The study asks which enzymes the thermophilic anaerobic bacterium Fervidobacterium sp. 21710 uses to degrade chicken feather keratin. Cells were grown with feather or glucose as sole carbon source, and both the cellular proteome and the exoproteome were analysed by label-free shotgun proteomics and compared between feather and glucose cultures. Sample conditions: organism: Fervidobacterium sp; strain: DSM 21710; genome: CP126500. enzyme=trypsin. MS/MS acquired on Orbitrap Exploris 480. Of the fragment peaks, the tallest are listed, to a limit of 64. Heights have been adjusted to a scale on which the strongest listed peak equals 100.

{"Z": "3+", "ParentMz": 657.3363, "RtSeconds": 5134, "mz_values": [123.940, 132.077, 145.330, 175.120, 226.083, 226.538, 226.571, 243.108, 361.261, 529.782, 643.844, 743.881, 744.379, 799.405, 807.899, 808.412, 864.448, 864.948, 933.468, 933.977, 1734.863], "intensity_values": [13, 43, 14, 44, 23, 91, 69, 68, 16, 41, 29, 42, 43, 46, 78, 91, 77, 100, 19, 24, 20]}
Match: NQIQAELDQLREEIDR
Est. probability: 90%
PTMs: none
Mass error: +0.3 ppm
Cleavages seen: 6 of 15
Neutral mass: 1968.987 Da
Matched peaks: y1 (175.120) | b2-NH3 (226.083) | b2 (243.108) | y8²⁺ (529.782) | y10²⁺ (643.844) | y12²⁺ (743.881) | y12²⁺ isotope (744.379) | y6-H2O (799.405) | y13²⁺ (807.899) | y14²⁺ (864.448) | y14²⁺ isotope (864.948)